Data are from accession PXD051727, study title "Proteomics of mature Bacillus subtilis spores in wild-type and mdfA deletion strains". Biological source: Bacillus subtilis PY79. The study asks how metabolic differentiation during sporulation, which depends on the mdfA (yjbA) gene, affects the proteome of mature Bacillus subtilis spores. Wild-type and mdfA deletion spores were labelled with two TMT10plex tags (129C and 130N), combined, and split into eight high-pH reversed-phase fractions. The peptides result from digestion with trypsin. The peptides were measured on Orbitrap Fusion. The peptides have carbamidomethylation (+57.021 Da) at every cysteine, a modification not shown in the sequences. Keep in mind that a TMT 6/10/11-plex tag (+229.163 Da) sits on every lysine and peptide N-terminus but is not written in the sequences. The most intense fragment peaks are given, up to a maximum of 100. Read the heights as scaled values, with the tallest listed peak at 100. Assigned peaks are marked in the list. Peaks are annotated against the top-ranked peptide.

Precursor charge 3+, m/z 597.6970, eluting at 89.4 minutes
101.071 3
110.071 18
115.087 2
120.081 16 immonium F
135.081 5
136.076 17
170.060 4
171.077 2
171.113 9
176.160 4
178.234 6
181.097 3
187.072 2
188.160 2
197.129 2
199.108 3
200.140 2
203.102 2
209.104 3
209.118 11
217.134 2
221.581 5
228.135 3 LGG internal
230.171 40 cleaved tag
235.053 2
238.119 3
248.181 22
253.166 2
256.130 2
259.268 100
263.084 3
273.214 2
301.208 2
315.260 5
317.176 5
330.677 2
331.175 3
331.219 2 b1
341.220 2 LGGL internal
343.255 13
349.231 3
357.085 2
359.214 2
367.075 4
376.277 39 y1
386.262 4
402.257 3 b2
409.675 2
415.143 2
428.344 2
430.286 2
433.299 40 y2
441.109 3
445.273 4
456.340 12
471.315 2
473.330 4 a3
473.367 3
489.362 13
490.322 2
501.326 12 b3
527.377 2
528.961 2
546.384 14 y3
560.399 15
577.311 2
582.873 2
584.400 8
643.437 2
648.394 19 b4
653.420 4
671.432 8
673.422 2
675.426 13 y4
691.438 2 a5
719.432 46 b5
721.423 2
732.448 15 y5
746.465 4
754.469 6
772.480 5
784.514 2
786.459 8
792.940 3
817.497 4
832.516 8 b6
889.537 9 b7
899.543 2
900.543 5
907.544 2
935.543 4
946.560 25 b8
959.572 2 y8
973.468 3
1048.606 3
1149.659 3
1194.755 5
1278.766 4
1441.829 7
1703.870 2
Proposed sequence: TAVFALGGLGEIGK
How sure: 0.99
Modified residues: only the fixed ones; Theoretical neutral mass: 1790.0708 Da; Error: -0.9 ppm; Protein match: Ribonuclease J1 (rnjA, Q45493); Protein positions: 9-22; Organism: Bacillus subtilis; Observed mass: 1790.069 Da